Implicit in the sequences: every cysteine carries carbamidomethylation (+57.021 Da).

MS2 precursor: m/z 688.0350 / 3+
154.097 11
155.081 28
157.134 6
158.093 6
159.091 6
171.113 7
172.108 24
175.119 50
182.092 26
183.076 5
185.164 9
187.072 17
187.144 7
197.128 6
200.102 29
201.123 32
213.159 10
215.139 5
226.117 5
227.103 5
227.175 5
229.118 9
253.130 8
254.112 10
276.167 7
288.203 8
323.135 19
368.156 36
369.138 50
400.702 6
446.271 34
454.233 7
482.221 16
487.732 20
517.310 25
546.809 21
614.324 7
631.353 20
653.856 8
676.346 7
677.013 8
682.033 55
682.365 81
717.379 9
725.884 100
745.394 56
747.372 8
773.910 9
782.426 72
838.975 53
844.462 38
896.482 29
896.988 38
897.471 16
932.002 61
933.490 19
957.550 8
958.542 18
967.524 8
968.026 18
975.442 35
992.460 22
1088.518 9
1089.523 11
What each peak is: 175.119 = y1, 276.167 = y2, 446.271 = y4, 517.310 = y5, 631.353 = y6, 745.394 = y7, 844.462 = y8, 957.550 = y9, 653.856 = y12++, 725.884 = y14++, 782.426 = y15++, 838.975 = y16++, 896.482 = y17++, 932.002 = y18++, 967.524 = y19++, 200.102 = b2, 992.460 = b10, 158.093 = y1-NH3, 614.324 = y6-NH3, 717.379 = y14-NH3++, 773.910 = y15-NH3++, 182.092 = b2-H2O, 183.076 = b2-NH3, 253.130 = b3-H2O, 254.112 = b3-NH3, 368.156 = b4-H2O, 369.138 = b4-NH3, 482.221 = b5-NH3, 975.442 = b10-NH3, 1088.518 = b11-NH3, 172.108 = a2, 682.033 = p-H2O+++, 682.365 = p-NH3+++, 171.113 = int LG, 185.164 = int LV-CO, 187.072 = int AD, 187.144 = int IT-CO, 197.128 = int IT-H2O, 201.123 = int DL-CO, 213.159 = int LV, 215.139 = int IT, 227.175 = int LL, 229.118 = int DL, 896.988 = y17++ 13C, 968.026 = y19++ 13C, 1089.523 = b11-NH3 13C
Call: QAADLLGSVDILVNNAGITR and a sodium ion in place of a proton (+21.982 Da), position not fixed by the fragments (0.90)
Source protein: 3-oxoacyl-[acyl-carrier-protein] reductase (fabG, Q5LR56)
Organism: Ruegeria pomeroyi
Measured neutral mass: 2061.083 Da

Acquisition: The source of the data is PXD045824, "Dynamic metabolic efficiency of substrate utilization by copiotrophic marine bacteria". Species in the dataset: Alteromonas macleodii and Ruegeria pomeroyi DSS-3. Sample conditions: strain: DSS-3; material: cells; medium: acetate. Enzyme: trypsin. Recorded on Orbitrap Fusion.